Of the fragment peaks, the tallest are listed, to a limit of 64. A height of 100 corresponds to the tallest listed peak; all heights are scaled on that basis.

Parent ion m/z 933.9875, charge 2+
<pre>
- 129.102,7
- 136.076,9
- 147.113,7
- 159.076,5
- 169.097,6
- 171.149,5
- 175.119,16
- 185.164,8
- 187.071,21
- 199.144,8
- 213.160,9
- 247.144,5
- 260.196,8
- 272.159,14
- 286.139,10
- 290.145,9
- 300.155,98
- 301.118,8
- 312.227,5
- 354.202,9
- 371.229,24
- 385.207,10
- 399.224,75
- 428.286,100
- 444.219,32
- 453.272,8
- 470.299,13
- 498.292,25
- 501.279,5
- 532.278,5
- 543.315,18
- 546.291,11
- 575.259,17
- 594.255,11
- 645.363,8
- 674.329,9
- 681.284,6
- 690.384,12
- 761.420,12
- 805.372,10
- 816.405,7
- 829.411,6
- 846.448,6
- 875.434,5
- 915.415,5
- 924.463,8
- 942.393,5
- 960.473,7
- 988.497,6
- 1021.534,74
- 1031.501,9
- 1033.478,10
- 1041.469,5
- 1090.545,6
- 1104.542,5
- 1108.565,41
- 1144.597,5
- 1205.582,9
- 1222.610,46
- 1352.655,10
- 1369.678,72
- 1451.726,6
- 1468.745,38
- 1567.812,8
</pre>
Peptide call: GEIVVFNSPYAFDPALK - firm, 99%
Modifications: none | Chemical formula: C89H131N19O25 | Precursor error: +2.2 ppm | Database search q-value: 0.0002 | Residues whose order the peaks leave open: G1-E2, P9-Y10, P14-A15
Marked peaks:
y4: 428.286
b3: 300.155
b4: 399.224
y9: 1021.534
y12: 1369.678
y11: 1222.610
y10: 1108.565
y13: 1468.745
b5: 498.292
a4: 371.229
b2: 187.071
y5: 543.315
a3: 272.159
a5: 470.299
y7: 761.420
y6: 690.384
int(PYAFD): 594.255
y12-17: 1352.655
y11-17: 1205.582
immonium Y: 136.076
int(IV): 213.160
int(VV): 199.144
y14: 1567.812
int(IV-28): 185.164
b6: 645.363
y2: 260.196
y1: 147.113
y1-18: 129.102
y13-17: 1451.726
int(PA): 169.097
b8-17: 829.411
int(VF): 247.144
int(VV-28): 171.149
int(IVV): 312.227
a2: 159.076

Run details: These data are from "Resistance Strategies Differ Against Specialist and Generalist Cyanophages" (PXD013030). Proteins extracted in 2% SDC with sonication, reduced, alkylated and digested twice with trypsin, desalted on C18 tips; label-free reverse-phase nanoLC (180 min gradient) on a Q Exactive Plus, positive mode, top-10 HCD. Experimental condition: organism: Synechococcus; treatment: cyanophage infection. The peptides come from proteins digested with trypsin. Fragment ions were generated by HCD.